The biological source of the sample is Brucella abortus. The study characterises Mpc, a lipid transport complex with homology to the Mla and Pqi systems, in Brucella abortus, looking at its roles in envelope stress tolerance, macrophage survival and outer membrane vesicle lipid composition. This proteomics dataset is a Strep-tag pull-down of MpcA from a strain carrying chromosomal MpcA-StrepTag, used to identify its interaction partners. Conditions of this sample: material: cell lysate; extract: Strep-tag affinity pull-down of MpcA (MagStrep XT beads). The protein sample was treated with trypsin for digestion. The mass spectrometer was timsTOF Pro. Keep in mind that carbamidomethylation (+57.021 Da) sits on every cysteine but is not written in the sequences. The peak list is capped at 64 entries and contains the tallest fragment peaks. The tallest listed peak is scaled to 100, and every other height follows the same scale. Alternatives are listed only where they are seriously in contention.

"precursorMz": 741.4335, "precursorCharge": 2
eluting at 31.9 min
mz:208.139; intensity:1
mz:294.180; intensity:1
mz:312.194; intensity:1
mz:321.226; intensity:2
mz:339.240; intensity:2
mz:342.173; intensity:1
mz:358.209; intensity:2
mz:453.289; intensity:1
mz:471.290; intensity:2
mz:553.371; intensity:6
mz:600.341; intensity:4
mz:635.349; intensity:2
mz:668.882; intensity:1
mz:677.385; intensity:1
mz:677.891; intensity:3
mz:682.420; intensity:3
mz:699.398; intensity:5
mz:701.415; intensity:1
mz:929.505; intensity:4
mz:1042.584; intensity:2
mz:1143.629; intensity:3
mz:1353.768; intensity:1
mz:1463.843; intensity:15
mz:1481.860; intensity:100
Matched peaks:
| m/z | ion |
|---|---|
| 294.180 | internal-PLT-H2O |
| 312.194 | internal-PLT |
| 321.226 | b3-H2O |
| 339.240 | b3 |
| 358.209 | y4 |
| 471.290 | y5 |
| 553.371 | b5 |
| 600.341 | y6 |
| 668.882 | y13-NH3 2+ |
| 677.385 | y13 2+ |
| 682.420 | b6 |
| 699.398 | y7 |
| 929.505 | y9 |
| 1042.584 | y10 |
| 1143.629 | y11 |
| 1353.768 | y13 |
| 1481.860 | parent |
Candidates, best first: {"KPLTIETVEIGGPK": "confident, 99%"}
Modifications: none
Elemental formula: C67H116N16O21
Calculated monoisotopic mass: 1480.8501 Da
Mass error: +1.6 ppm
Intensity explained: 85%
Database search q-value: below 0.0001
From protein: S-(hydroxymethyl)glutathione dehydrogenase (BruAb1_0127, Q57FP2)
Protein positions: 13-26
Taxon: Brucella abortus
Measured neutral mass: 1480.852 Da